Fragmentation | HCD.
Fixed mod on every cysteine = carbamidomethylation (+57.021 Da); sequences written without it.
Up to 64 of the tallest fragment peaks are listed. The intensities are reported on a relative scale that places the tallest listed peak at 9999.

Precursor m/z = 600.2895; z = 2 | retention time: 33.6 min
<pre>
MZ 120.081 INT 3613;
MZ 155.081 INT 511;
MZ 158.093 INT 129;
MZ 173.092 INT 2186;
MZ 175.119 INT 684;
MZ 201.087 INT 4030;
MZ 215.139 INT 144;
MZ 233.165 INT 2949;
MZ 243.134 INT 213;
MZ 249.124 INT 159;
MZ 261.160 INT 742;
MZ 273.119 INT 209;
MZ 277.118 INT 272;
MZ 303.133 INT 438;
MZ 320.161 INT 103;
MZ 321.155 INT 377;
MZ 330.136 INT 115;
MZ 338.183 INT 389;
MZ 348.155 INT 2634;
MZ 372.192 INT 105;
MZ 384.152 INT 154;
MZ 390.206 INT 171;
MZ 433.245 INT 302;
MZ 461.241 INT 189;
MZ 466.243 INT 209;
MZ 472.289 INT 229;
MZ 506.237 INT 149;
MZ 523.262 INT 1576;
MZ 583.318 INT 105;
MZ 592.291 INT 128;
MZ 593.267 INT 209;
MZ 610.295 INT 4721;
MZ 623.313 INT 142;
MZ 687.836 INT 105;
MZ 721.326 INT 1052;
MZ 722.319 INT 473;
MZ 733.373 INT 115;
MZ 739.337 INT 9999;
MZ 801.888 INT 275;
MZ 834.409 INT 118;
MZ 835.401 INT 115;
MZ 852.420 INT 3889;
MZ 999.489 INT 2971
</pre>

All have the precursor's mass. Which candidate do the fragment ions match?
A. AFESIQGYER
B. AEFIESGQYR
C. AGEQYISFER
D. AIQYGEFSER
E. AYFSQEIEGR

B
Matched b and y fragment ions: 3 for A, 11 for B, 1 for C, 1 for D and 1 for E.

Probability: 0.99
Ion assignments: Imm-F 120.081 | y1-17 158.093 | a2 173.092 | y1 175.119 | b2 201.087 | internal IE-28 215.139 | internal FI-28 233.165 | internal IE 243.134 | internal EF-28 249.124 | internal FI 261.160 | internal SGQ 273.119 | internal EF 277.118 | a3 320.161 | y2-17 321.155 | y2 338.183 | b3 348.155 | a4 433.245 | b4 461.241 | y3 466.243 | y4-17 506.237 | y4 523.262 | y5-17 593.267 | y5 610.295 | y6-18 721.326 | y6 739.337 | y7-18 834.409 | y7-17 835.401 | y7 852.420 | y8 999.489